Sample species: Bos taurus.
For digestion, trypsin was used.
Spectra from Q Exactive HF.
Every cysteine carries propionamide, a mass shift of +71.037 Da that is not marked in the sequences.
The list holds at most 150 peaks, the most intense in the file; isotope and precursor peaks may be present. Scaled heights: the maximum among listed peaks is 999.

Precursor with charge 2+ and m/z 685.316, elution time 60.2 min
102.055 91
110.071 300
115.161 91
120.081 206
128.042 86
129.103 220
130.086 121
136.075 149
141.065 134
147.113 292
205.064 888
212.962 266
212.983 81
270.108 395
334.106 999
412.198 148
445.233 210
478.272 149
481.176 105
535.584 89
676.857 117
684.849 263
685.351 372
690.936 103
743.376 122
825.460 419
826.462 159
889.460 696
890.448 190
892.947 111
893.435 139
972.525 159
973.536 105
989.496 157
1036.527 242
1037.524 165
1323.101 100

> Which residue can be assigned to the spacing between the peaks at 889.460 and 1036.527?
Gap of 147.067 observed, consistent with residue mass 147.068 for phenylalanine (F).

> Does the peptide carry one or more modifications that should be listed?
Yes. To be listed: oxidation on M1 and oxidation on M8.

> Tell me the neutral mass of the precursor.
With 1.00728 as the proton mass, (m/z − 1.00728) × 2 = 1368.617 Da.

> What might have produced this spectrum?
#1 M(ox)GEFPWQM(ox)AIK - 99%

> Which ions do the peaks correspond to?
147.113: y1, 478.272: y4, 889.460: y7, 445.233: y7^2, 1036.527: y8, 205.064: b2, 334.106: b3, 481.176: b4, 129.103: y1-H2O, 130.086: y1-NH3, 825.460: y7-CH4SO, 972.525: y8-CH4SO, 141.065: b2-CH4SO, 270.108: b3-CH4SO, 412.198: int PWQ, 102.055: imm. E, 120.081: imm. F, 826.462: y7-CH4SO isotope, 973.536: y8-CH4SO isotope, 1037.524: y8 isotope

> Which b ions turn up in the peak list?
b2, b3 and b4.

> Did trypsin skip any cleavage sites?
Missed sites: 0.

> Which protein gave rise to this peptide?
Complement factor I (CFI, A0A3Q1MIF4), residues 384 to 394.